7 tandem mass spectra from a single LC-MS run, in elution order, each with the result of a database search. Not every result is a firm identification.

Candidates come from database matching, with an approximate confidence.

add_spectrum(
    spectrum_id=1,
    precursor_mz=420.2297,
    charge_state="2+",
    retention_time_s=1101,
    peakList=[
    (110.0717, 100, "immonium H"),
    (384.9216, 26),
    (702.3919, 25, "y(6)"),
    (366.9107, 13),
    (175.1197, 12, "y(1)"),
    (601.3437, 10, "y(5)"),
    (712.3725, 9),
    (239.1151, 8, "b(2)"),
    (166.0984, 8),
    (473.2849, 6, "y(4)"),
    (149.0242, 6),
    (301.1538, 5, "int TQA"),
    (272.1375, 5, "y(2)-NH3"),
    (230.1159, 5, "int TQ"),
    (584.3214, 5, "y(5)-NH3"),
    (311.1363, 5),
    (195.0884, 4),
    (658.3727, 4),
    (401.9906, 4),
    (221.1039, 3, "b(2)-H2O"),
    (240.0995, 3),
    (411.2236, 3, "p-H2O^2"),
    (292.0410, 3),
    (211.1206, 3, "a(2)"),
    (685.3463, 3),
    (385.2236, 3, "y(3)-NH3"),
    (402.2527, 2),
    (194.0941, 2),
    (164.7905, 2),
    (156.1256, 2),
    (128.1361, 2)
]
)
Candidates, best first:
#1 HTQALNR, fairly high
Monoisotopic mass: 838.4409 Da; Error: +4.6 ppm; Bonds covered: 4 of 6; From protein: Early endosome antigen 1 (Eea1, Q8BL66); Protein positions: 1341-1347; Protein's organism: Mus musculus; Precursor neutral mass: 838.445 Da

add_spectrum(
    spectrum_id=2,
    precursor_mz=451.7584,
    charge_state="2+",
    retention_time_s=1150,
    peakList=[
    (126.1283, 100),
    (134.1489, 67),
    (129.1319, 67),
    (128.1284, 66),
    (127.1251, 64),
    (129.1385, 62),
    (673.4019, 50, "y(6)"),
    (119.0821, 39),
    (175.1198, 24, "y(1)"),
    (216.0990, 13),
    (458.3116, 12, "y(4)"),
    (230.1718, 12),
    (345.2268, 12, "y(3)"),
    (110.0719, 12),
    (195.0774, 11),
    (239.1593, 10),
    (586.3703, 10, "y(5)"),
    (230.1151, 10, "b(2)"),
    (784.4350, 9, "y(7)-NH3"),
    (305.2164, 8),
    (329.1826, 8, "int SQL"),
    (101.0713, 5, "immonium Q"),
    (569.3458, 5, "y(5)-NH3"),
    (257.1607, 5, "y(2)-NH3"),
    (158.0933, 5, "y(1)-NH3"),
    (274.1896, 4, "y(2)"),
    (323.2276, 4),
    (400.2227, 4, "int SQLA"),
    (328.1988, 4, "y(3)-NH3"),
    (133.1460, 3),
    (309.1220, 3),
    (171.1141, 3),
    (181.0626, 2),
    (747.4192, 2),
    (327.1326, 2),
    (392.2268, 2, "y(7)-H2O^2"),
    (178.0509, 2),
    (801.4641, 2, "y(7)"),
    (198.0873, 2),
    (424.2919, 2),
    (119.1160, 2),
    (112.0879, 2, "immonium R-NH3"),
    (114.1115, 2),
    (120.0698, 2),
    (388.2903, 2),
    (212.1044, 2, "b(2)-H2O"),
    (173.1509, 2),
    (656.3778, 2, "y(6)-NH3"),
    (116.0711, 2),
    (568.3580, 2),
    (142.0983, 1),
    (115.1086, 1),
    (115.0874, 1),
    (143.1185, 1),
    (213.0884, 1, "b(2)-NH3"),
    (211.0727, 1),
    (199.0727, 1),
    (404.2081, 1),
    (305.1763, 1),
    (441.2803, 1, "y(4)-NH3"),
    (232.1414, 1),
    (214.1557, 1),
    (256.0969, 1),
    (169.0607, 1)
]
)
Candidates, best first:
#1 TQSQLAVR, high
Monoisotopic mass: 901.4981 Da; Error: +4.6 ppm; Bonds covered: 7 of 7; From protein: Serine protease HTRA2, mitochondrial (Htra2, Q9JIY5); Protein positions: 433-440; Protein's organism: Mus musculus; Precursor neutral mass: 901.502 Da

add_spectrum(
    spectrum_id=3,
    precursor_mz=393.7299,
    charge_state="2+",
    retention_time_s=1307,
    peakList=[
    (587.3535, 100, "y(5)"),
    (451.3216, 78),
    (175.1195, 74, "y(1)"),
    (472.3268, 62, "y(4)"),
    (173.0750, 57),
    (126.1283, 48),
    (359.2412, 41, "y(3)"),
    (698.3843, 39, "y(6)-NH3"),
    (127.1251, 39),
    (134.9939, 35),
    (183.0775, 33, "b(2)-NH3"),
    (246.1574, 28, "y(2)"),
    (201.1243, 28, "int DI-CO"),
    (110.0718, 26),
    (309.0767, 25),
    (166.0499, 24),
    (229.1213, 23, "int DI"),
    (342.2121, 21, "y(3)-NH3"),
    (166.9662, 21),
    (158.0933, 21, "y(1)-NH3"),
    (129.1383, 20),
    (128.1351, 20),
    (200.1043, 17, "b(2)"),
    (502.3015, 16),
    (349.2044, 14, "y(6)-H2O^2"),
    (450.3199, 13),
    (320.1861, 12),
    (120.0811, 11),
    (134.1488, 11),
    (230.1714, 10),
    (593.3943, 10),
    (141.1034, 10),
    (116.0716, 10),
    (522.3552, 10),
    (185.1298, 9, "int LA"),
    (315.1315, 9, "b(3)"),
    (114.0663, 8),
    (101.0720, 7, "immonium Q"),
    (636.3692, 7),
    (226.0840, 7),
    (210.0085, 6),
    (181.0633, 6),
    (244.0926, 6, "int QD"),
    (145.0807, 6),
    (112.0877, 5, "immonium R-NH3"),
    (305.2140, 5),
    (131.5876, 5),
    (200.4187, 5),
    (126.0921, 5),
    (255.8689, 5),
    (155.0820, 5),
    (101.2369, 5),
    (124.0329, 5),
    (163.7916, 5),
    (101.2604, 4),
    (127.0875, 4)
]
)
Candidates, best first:
#1 AQDILAR, fairly high
Monoisotopic mass: 785.4396 Da; Error: +7.2 ppm; Bonds covered: 5 of 6; From protein: Sodium/potassium-transporting ATPase subunit alpha-2 (Atp1a2, Q6PIE5); Protein positions: 66-72; Protein's organism: Mus musculus; Precursor neutral mass: 785.445 Da

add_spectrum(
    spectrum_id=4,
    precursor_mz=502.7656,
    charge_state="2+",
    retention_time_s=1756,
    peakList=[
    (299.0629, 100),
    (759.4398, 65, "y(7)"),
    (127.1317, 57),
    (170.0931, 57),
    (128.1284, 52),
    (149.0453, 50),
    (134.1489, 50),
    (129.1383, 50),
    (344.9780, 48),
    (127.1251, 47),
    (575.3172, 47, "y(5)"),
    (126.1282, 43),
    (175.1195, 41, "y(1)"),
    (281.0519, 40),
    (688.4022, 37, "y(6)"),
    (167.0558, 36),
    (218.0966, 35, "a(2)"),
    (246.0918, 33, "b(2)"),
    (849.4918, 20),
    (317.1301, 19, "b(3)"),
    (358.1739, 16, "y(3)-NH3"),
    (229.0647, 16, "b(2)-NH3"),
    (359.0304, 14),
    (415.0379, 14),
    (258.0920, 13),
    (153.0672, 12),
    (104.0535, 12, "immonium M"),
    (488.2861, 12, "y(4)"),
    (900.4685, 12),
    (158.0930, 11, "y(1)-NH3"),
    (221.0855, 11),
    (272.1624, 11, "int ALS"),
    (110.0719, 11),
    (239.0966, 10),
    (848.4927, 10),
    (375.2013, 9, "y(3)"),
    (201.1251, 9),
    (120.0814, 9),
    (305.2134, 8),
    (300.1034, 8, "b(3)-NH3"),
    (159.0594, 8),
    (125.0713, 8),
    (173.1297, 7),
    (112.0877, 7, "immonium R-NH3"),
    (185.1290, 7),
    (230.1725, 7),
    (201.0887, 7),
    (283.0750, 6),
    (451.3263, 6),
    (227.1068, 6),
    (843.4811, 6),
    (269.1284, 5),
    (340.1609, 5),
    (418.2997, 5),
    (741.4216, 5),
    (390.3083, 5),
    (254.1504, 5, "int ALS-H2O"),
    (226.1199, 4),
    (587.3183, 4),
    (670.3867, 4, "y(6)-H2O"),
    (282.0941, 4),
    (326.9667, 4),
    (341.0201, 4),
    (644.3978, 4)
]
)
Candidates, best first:
#1 NMALSIAER, fairly high
Monoisotopic mass: 1003.5121 Da; Error: +4.6 ppm; Bonds covered: 6 of 8; From protein: Nuclear pore complex protein Nup93 (Nup93, Q8BJ71); Protein positions: 665-673; Protein's organism: Mus musculus; Precursor neutral mass: 1003.517 Da

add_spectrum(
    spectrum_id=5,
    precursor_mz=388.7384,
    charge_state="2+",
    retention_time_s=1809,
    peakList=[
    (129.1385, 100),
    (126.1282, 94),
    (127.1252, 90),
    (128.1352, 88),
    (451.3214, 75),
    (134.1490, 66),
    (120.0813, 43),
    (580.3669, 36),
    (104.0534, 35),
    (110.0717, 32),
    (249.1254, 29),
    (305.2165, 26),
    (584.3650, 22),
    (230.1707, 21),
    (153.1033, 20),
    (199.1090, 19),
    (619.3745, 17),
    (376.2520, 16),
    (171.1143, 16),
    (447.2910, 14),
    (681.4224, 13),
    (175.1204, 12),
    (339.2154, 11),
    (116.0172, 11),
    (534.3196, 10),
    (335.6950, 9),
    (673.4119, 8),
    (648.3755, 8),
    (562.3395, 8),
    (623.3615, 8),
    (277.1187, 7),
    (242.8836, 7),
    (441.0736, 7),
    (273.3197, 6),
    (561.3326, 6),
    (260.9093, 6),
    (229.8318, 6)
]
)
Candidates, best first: unknown
Precursor neutral mass: 775.462 Da

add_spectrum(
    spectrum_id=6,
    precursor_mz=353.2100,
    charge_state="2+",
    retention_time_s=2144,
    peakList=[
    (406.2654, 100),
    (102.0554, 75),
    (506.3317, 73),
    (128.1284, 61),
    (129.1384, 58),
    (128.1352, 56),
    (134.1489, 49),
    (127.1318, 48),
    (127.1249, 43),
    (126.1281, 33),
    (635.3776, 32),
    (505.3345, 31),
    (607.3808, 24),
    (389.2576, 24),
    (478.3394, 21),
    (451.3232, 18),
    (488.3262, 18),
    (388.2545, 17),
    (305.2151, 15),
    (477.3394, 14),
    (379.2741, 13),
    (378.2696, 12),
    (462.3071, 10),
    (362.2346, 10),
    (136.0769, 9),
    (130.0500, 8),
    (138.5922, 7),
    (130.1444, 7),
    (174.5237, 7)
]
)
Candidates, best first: unknown
Precursor neutral mass: 704.405 Da

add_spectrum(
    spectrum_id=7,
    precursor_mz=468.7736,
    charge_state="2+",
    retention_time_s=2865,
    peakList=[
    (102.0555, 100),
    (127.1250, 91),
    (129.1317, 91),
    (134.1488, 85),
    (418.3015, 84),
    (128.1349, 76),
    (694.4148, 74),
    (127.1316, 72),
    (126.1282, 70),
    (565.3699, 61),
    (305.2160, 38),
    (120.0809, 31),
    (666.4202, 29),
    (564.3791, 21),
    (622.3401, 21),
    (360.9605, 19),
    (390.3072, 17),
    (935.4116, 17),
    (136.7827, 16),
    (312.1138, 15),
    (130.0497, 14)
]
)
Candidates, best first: no reliable match
Precursor neutral mass: 935.533 Da

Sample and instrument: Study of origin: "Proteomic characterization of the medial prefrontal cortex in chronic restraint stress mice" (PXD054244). Species: Mus musculus. Medial prefrontal cortex lysed in SDS buffer with protease inhibitors, reduced with DTT, alkylated with iodoacetamide, acetone precipitated, digested, TMT labelled; LC-MS/MS on Orbitrap Fusion Lumos. Sample conditions: material: medial prefrontal cortex. Digest: trypsin. Spectra from Orbitrap Fusion Lumos.